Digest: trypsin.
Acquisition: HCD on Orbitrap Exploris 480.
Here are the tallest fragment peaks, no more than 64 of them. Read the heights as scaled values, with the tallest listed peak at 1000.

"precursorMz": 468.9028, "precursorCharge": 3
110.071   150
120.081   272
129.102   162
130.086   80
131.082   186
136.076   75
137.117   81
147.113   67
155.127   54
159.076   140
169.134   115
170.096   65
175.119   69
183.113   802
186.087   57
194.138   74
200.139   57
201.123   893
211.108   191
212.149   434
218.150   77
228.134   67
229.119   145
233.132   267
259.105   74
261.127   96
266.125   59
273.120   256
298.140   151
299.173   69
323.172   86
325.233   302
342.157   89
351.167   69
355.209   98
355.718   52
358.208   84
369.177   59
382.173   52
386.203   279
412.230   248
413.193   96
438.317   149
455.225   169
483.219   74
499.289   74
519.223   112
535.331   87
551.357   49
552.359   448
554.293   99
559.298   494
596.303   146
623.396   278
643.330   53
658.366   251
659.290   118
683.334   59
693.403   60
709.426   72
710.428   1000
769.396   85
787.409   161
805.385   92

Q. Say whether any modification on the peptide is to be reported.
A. Yes, report oxidation on M1.

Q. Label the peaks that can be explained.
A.
y1: 147.113
y2: 218.150
y3: 355.209
y4: 412.230
y5: 559.298
y6: 658.366
y7: 787.409
b2: 261.127
b6: 519.223
y1-H2O: 129.102
y1-NH3: 130.086
y2-H2O: 200.139
y2-NH3: 201.123
y7-H2O: 769.396
b6-CH4SO: 455.225
b7-CH4SO: 554.293
b8-CH4SO: 683.334
a2: 233.132
int. SGGG: 259.105
int. GHA: 266.125
int. FGH: 342.157
int. FGHA: 413.193
imm H: 110.071
imm F: 120.081

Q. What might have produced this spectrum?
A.
1. M(ox)LSGGGVEVFGHAK 0.99

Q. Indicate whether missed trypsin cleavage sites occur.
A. No site was missed.

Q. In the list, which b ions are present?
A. b2 and b6.